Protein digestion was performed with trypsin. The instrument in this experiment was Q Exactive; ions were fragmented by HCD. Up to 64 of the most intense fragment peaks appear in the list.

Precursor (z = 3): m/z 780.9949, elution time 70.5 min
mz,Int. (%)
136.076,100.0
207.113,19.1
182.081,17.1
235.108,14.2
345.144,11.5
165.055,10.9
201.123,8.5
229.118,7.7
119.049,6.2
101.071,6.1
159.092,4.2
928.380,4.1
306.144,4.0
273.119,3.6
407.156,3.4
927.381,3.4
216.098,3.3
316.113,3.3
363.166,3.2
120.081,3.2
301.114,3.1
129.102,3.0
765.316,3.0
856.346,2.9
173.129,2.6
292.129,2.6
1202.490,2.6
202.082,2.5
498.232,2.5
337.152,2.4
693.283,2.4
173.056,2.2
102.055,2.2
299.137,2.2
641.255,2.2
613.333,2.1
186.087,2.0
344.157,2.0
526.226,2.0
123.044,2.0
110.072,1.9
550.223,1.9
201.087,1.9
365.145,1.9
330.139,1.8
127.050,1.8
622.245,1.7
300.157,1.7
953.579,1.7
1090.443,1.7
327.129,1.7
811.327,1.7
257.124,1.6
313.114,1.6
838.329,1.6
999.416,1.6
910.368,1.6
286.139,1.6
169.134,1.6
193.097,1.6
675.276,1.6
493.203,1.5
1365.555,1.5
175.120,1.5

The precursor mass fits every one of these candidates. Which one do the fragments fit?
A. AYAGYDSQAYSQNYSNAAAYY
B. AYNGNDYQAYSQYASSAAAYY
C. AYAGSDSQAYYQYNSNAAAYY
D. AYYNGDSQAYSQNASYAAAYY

Chosen: A (AYAGYDSQAYSQNYSNAAAYY). The b and y ions that match come to 10 for A, 3 for B, 5 for C and 3 for D.

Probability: 99%
Fragment assignments:
101.071,imm(Q)
136.076,imm(Y)
182.081,y1
186.087,internal-NA
202.082,internal-SN
207.113,a2
216.098,internal-SQ
235.108,b2
257.124,internal-NAA
273.119,internal-SNA
292.129,internal-YAG
306.144,b3
330.139,internal-SQN
344.157,internal-SNAA
345.144,y2
363.166,b4
365.145,internal-NYS
407.156,internal-AGYD
493.203,internal-YSQN
498.232,a5
526.226,b5
641.255,b6
838.329,b8-H2O
856.346,b8
927.381,b9
1090.443,b10